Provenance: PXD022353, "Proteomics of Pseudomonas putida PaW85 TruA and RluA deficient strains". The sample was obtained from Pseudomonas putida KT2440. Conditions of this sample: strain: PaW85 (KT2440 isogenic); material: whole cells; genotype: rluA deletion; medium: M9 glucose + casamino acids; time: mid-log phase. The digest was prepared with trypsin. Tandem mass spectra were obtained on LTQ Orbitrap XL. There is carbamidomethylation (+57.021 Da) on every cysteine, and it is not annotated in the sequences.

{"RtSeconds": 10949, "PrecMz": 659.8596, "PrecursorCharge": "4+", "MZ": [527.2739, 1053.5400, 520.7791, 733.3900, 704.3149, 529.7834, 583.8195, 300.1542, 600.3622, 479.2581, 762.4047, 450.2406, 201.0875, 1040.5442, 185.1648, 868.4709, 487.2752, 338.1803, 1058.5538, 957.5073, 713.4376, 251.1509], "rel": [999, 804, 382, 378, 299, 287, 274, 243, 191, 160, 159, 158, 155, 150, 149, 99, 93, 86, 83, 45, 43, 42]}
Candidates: {"HLHVILEDTIAEVLPGHGLQTSTR": "90%"}
Mods: none; Calculated monoisotopic mass: 2635.4082 Da; Bonds covered: 11 of 23; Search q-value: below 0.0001; Source protein: NAD kinase (nadK, Q88LC3); Location: 33-56; Protein's organism: Pseudomonas putida; Measured neutral mass: 2635.409 Da; Residues whose order the peaks leave open: H1-L2, H3-V4, E7-D8, A11-V13, P15-G16, G18-R24
Assignments:
762.40  y7
450.24  y8++
1053.54  y10
527.27  y10++
583.82  y11++
733.39  y14++
251.15  b2
487.28  b4
600.36  b5
713.44  b6
957.51  b8
479.26  b8++
1058.55  b9
529.78  b9++
1040.54  b9-H2O
520.78  b9-H2O++
201.09  internal AE
300.15  internal AEV